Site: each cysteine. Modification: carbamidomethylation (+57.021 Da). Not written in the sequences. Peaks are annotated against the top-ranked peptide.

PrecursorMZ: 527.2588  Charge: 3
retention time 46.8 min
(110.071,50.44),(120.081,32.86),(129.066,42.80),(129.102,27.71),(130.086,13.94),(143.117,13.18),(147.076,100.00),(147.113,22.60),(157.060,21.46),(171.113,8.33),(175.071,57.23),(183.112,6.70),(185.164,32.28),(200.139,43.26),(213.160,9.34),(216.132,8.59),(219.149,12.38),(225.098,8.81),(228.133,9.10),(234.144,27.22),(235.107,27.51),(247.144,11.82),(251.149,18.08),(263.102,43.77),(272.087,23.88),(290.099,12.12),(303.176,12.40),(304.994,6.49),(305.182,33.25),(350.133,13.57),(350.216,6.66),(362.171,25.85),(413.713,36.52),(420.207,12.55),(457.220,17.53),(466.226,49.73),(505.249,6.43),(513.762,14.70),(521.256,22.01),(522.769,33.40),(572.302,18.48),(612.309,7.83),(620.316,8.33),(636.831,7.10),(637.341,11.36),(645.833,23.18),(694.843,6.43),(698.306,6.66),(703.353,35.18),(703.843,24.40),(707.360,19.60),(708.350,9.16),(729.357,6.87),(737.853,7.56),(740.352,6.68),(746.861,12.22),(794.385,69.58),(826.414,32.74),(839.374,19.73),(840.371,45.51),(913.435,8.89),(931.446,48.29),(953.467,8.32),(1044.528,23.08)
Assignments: 147.11: y1 +K; 234.14: y2 +S; 305.18: y3 +A; 420.21: y4 +D; 521.26: y5 +T; 620.32: y6 +V; 707.36: y7 +S; 794.39: y8 +S; 931.45: y9 +H; 466.23: y9++; 1044.53: y10 +L; 522.77: y10++; 572.30: y11++ +V; 645.83: y12++ +F; 703.35: y13++ +D; 746.86: y14++ +S; 175.07: b2 +SS; 290.10: b3 +D; 129.10: y1-H2O; 130.09: y1-NH3; 216.13: y2-H2O; 913.44: y9-H2O; 457.22: y9-H2O++; 513.76: y10-H2O++; 636.83: y12-H2O++; 694.84: y13-NH3++; 737.85: y14-H2O++; 157.06: b2-H2O; 272.09: b3-H2O; 147.08: a2; 185.16: int VL-CO; 213.16: int VL; 219.15: int FV-CO; 225.10: int HS; 235.11: int DF-CO; 247.14: int FV; 251.15: int LH; 263.10: int DF; 350.13: int SDF; 350.22: int VLH; 362.17: int DFV; 110.07: H immonium; 120.08: F immonium
Ranking:
#1 SSDFVLHSSVTDASK [0.99]
Modified residues: none; Monoisotopic mass: 1578.7526 Da; Intensity explained: 75%

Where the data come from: Digested with trypsin. Note that the data were acquired on Q Exactive HF-X with HCD fragmentation.